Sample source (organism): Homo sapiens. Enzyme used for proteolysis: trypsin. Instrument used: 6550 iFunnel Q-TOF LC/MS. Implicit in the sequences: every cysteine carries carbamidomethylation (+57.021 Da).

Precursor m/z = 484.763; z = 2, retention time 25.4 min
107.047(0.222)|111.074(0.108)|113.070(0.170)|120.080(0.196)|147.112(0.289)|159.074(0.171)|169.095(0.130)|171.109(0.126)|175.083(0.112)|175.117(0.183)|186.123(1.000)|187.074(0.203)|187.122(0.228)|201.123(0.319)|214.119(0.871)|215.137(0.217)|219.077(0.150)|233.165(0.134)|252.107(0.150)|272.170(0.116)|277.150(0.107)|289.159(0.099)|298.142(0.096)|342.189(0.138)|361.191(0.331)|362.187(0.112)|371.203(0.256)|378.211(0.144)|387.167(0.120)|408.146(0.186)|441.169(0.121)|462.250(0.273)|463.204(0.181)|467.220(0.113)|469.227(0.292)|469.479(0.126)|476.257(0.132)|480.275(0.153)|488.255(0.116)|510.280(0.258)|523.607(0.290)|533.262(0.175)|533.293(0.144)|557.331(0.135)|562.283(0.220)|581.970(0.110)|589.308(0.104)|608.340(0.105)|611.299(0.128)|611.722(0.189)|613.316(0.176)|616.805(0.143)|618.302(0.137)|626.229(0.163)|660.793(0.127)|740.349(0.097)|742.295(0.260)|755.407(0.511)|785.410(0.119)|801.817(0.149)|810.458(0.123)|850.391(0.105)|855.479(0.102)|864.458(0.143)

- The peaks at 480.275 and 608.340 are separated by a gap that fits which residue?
  The distance between the peaks is 128.065, which fits the residue mass of glutamine (Q), 128.059.

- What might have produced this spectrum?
  * NVFQGYLK (90%)

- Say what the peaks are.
  120.080 → immonium F
147.112 → y1+
186.123 → a2+
214.119 → b2+
361.191 → b3+
378.211 → y6++
476.257 → prec-NH3++
480.275 → y4+
608.340 → y5+
755.407 → y6+

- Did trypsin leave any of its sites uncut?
  Missed sites: 0.

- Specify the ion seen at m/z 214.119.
  At m/z 214.119: b2+, corresponding to the first 2 residues (NV), charge 1+.

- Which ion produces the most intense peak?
  m/z 186.123 corresponds to a2+, i.e. the first 2 residues (NV), charge 1+, minus CO.

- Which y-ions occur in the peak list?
  y1, y4, y5 and y6.